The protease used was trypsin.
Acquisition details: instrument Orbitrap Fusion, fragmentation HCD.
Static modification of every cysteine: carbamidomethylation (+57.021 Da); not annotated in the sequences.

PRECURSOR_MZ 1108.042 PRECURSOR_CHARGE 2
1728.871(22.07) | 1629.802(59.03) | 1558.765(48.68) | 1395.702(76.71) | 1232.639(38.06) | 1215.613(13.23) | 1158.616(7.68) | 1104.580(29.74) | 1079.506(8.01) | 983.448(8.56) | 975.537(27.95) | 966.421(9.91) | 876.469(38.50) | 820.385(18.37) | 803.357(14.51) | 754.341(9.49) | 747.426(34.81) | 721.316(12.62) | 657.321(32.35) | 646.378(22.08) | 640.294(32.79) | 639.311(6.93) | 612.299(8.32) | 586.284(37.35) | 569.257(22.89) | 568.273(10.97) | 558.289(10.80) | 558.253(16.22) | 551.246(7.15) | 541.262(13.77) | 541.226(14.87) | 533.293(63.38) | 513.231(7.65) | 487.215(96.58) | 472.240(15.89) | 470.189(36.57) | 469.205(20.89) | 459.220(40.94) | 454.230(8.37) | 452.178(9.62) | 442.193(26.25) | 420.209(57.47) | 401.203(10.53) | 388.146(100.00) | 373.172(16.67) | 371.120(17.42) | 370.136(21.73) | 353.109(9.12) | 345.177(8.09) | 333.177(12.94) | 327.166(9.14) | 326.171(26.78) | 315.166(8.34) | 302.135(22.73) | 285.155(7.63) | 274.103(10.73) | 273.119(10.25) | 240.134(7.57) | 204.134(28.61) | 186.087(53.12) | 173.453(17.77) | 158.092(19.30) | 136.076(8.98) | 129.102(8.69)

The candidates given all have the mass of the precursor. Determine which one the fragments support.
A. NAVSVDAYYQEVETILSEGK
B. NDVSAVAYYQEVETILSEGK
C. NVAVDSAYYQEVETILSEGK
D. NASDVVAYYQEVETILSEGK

Selected: D, NASDVVAYYQEVETILSEGK. Count of matched b and y ions: 19 for A, 19 for B, 18 for C and 22 for D.

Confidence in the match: 99%
Matched peaks: y1-H2O at 129.102, imm(Y) at 136.076, a2 at 158.092, b2 at 186.087, y2 at 204.134, b3 at 273.119, internal-ASD at 274.103, internal-SDV at 302.135, y3-H2O at 315.166, y3 at 333.177, b4-H2O at 370.136, b4-NH3 at 371.120, internal-ASDV at 373.172, b4 at 388.146, internal-SDVV at 401.203, y4 at 420.209, a5 at 459.220, b5-H2O at 469.205, b5-NH3 at 470.189, b5 at 487.215, y5 at 533.293, a6 at 558.289, b6-H2O at 568.273, b6-NH3 at 569.257, b6 at 586.284, b7-H2O at 639.311, b7-NH3 at 640.294, y6 at 646.378, b7 at 657.321, y7 at 747.426, b8-NH3 at 803.357, b8 at 820.385, y8 at 876.469, b9-NH3 at 966.421, y9 at 975.537, b9 at 983.448, y10 at 1104.580, y11-NH3 at 1215.613, y11 at 1232.639, y12 at 1395.702, y13 at 1558.765, y14 at 1629.802, y15 at 1728.871